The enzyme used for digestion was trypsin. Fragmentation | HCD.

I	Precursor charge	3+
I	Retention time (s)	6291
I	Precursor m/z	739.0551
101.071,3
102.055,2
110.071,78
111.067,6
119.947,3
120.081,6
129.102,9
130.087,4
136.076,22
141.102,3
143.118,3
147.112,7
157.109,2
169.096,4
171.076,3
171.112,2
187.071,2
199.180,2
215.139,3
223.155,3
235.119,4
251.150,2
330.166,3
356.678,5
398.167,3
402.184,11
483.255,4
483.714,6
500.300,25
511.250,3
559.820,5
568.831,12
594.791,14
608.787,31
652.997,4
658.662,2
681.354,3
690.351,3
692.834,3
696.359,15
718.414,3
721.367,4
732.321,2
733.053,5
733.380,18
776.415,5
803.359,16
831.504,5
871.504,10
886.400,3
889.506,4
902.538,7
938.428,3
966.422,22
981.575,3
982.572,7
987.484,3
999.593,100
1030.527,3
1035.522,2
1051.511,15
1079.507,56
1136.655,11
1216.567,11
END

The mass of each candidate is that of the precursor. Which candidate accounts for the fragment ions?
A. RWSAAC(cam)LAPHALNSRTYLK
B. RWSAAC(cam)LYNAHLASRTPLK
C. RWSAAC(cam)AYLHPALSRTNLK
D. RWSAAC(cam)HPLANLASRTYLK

The answer is C. b and y ions that find a matching peak: 2 for A, 2 for B, 17 for C and 7 for D.

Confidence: 99%
Fragment assignments: y1 at 147.112; y6 at 718.414; y7 at 831.504; y8 at 902.538; y9 at 999.593; y9^2 at 500.300; y10 at 1136.655; y10^2 at 568.831; b6 at 732.321; b7 at 803.359; b7^2 at 402.184; b8 at 966.422; b8^2 at 483.714; b9 at 1079.507; b10 at 1216.567; b10^2 at 608.787; b12^2 at 692.834; y1-18 at 129.102; y1-17 at 130.087; y9-18 at 981.575; y9-17 at 982.572; y10-18^2 at 559.820; a8 at 938.428; a9 at 1051.511; p-18^3 at 733.053; p-17^3 at 733.380; internal PA-28 at 141.102; internal PA at 169.096; internal LH-28 at 223.155; internal HP at 235.119; internal LH at 251.150; H immonium at 110.071; Y immonium at 136.076